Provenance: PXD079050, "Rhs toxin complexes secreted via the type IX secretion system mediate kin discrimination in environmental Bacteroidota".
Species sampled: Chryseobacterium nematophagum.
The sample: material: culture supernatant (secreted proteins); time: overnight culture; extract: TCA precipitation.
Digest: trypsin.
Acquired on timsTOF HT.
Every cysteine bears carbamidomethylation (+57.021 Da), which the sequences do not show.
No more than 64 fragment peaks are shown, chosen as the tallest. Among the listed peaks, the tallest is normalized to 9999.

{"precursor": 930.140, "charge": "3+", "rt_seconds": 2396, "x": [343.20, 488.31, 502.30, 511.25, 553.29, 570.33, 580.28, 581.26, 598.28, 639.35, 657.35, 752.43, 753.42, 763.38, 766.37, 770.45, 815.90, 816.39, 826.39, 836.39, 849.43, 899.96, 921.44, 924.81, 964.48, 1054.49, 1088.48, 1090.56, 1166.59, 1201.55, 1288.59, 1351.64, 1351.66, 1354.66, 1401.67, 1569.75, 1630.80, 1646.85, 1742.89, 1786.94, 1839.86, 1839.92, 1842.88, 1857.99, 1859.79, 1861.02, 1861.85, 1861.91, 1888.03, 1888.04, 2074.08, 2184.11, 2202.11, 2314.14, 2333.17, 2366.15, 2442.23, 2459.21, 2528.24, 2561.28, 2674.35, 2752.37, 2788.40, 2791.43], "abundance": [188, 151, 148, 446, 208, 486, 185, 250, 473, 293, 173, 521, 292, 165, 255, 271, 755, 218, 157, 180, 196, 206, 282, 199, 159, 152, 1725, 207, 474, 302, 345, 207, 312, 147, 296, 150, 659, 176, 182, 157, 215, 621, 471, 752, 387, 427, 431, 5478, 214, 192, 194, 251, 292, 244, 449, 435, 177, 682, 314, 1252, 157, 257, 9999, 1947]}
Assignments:
y6 752.43
y14 1646.85
y16 +KI 1888.03
y18 +AD 2074.08
y20++ +EE 1166.59
y22 +TQ 2561.28
y23 +L 2674.35
b21 2366.15
y15-NH3 1742.89
y20-H2O 2314.14
y21-H2O 2442.23
b14-NH3 1569.75
parent 2788.40
Best hit: NLTQEEADKIQSTQIEHATLDLYK
Estimated probability: 0.90
Alternative assignments: none
PTMs: none; Calculated mass: 2787.3927 Da; Matched intensity: 37%; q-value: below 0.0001; Measured neutral mass: 2787.398 Da